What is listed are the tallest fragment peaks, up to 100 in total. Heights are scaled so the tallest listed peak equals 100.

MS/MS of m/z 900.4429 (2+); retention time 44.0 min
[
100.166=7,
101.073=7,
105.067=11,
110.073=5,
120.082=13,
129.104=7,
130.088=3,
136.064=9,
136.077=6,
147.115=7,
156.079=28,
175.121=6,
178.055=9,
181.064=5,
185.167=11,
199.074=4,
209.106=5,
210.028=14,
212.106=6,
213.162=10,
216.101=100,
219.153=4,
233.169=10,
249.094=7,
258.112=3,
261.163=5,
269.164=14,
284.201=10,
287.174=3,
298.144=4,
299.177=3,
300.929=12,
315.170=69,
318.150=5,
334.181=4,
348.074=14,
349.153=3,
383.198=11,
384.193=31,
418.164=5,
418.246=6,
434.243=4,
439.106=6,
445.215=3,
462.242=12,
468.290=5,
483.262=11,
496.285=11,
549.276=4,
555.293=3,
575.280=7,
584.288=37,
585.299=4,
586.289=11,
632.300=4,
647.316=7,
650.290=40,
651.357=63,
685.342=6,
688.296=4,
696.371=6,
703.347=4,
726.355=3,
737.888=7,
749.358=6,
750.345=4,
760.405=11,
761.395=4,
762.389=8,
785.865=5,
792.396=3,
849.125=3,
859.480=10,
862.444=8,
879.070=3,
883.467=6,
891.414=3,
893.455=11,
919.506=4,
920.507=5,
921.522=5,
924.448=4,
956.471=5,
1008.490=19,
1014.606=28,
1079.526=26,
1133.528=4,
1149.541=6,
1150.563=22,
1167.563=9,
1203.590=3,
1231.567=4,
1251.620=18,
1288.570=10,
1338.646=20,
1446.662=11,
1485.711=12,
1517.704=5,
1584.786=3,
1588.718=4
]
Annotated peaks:
- b2, 216.10
- b3, 315.17
- y6, 651.36
- y3, 384.19
- y1, 156.08
- y10, 1079.53
- y11, 1150.56
- y13, 1338.65
- y9, 1008.49
- y12, 1251.62
- y2, 269.16
- immonium F, 120.08
- y14, 1485.71
- b4, 462.24
- internal PAVDI, 496.29
- internal PAVD, 383.20
- y8, 893.46
- y4, 483.26
- y7-NH3, 762.39
- immonium Q, 101.07
- b11, 1149.54
- immonium H, 110.07
- internal VFS, 334.18
- b2-NH3, 199.07
- a4, 434.24
- y11-NH3, 1133.53
- b3-NH3, 298.14
- b5, 549.28
- b7-H2O, 703.35
- a3, 287.17
- y15, 1584.79
- internal AAD, 258.11
- b4-NH3, 445.22
- b8, 792.40
Putative peptide: SQVFSTAADNQPAVDIH
ID confidence: 99%
Molecular formula: C77H118N22O28; Monoisotopic mass: 1798.8486 Da; Error: +12.6 ppm; Share of listed intensity explained: 52%; Cleavages seen: 13 of 16; Neutral mass: 1798.871 Da; Cleavage: one end was not made by the enzyme

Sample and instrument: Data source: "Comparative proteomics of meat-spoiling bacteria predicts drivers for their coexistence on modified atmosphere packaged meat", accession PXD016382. Recorded for this sample: material: bacterial cells; medium: meat simulation medium; time: exponential growth phase. The sample was digested using trypsin. Instrument and fragmentation method: Q Exactive HF-X, HCD.